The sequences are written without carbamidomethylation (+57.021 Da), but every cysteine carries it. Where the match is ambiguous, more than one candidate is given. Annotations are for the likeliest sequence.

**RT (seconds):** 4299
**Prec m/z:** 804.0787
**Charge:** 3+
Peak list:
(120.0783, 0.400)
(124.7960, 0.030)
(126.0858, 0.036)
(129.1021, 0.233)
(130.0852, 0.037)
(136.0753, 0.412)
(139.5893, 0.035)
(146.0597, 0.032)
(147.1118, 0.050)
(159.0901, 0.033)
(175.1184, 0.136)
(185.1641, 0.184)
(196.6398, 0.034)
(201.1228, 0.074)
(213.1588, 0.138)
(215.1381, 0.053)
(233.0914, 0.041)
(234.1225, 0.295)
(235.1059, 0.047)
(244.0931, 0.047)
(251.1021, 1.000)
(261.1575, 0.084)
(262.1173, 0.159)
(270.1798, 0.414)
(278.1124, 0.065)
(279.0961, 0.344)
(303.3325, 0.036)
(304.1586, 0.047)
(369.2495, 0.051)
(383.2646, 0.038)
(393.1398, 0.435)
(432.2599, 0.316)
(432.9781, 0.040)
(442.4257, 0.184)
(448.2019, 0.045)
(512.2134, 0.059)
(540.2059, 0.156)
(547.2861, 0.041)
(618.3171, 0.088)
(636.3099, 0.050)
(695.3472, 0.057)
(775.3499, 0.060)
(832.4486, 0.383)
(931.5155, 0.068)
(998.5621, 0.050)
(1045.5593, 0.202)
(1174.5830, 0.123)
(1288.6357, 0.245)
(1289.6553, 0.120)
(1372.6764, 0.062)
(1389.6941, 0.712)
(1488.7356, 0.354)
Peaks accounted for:
y(1)	175.1184
y(2)	304.1586
y(3)	432.2599
y(4)	547.2861
y(5)	618.3171
y(7)	832.4486
y(8)	931.5155
y(9)	1045.5593
y(10)	1174.5830
y(11)	1288.6357
y(12)	1389.6941
y(12)^2	695.3472
y(13)	1488.7356
b(2)	279.0961
b(3)	393.1398
b(4)	540.2059
y(11)-NH3^2	636.3099
y(12)-NH3	1372.6764
a(2)	251.1021
a(4)	512.2134
internal-VI-CO	185.1641
internal-VT	201.1228
internal-VI	213.1588
internal-TL	215.1381
internal-NF-CO	234.1225
internal-NE	244.0931
internal-FI	261.1575
internal-NF	262.1173
internal-IGV	270.1798
internal-YN	278.1124
internal-GVIV	369.2495
internal-IGVI	383.2646
immonium F	120.0783
immonium Y	136.0753
First choice: DYNFIGVIVTNENVTLADKER, 99%
Formula: C106H168N28O36
Calculated monoisotopic mass: 2409.2176 Da
Error: -1.4 ppm
Backbone bonds with an ion: 15 of 20
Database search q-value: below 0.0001
Protein: Glycine reductase complex component B alpha and beta (HMPREF9195_00487, A0AA87TFS1)
Order not fixed by the main ion series: D1-Y2, I5-I8, T15-L16

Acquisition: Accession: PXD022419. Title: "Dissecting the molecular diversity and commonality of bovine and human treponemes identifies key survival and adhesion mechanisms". Sample details: material: cell pellet. The protease here was trypsin. Spectra were acquired on Q Exactive.